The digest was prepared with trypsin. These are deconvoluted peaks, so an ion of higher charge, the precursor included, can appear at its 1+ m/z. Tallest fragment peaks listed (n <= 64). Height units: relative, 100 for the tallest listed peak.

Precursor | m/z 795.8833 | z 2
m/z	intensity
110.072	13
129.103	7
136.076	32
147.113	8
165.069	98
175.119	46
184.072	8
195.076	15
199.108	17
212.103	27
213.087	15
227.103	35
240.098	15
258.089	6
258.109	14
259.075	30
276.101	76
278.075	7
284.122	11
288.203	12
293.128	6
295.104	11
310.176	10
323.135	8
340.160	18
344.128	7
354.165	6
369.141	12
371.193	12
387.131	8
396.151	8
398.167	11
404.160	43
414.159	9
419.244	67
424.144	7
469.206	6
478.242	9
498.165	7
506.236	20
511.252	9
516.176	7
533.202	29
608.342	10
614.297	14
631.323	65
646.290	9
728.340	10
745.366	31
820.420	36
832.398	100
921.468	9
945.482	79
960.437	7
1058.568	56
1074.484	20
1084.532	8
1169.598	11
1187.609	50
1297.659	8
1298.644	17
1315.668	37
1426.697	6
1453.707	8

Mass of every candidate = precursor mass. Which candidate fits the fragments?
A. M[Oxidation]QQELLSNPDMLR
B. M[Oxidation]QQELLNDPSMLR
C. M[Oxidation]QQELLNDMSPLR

Choice A, M[Oxidation]QQELLSNPDMLR.

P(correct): 99%
Peak annotations: 175.119 -> y1, 212.103 -> b2-CH4SO, 213.087 -> internal PD, 240.098 -> internal QE-H2O, 258.089 -> b2-H2O, 258.109 -> internal QE, 259.075 -> b2-NH3, 276.101 -> b2, 288.203 -> y2, 340.160 -> b3-CH4SO, 344.128 -> internal PDM, 371.193 -> internal QEL, 387.131 -> b3-NH3, 404.160 -> b3, 414.159 -> internal SNPD, 419.244 -> y3, 469.206 -> b4-CH4SO, 516.176 -> b4-NH3, 533.202 -> b4, 614.297 -> y5-NH3, 631.323 -> y5, 646.290 -> b5, 728.340 -> y6-NH3, 745.366 -> y6, 832.398 -> y7, 945.482 -> y8, 960.437 -> b8, 1058.568 -> y9, 1169.598 -> y10-H2O, 1187.609 -> y10, 1297.659 -> y11-H2O, 1298.644 -> y11-NH3, 1315.668 -> y11, 1426.697 -> y12-NH3